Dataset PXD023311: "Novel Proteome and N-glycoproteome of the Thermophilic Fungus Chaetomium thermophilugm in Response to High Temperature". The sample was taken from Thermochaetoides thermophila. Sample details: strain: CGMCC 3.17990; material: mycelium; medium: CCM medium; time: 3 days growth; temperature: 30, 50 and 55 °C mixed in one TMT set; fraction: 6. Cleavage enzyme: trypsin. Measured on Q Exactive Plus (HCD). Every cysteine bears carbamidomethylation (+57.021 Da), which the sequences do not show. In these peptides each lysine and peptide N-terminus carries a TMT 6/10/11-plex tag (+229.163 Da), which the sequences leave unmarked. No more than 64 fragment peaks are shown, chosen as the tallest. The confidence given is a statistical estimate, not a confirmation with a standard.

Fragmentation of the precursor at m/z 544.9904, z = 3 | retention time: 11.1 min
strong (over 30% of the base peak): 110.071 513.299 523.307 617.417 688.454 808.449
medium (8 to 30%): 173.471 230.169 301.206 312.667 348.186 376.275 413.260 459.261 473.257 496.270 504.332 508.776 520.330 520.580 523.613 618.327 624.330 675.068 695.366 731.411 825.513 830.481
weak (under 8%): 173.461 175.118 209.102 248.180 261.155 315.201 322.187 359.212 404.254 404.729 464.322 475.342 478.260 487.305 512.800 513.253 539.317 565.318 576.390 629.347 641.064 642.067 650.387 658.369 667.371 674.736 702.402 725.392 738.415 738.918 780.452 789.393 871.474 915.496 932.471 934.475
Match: EHQALHALQK [very high, 99%]
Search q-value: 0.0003
Protein match: Nucleoporin NUP170 (NUP170, G0S7B6)
Position in protein: 753-762
Protein's organism: Chaetomium thermophilum
Precursor neutral mass: 1631.949 Da
Order not shown by the fragments: none
Peaks accounted for:
imm. H	110.071
int(HA)	209.102
intact tag	230.169
b3^2	312.667
int(ALH)	322.187
b4^2	348.186
b1	359.212
y1	376.275
b5^2	404.729
y5^2	413.260
b6^2	473.257
b2-H2O	478.260
y2-NH3	487.305
b2	496.270
y2	504.332
b7^2	508.776
parent-NH3^3	539.317
b8^2	565.318
y3	617.417
b3	624.330
b9^2	629.347
a4	667.371
y4	688.454
b4	695.366
a5	780.452
b5	808.449
y5	825.513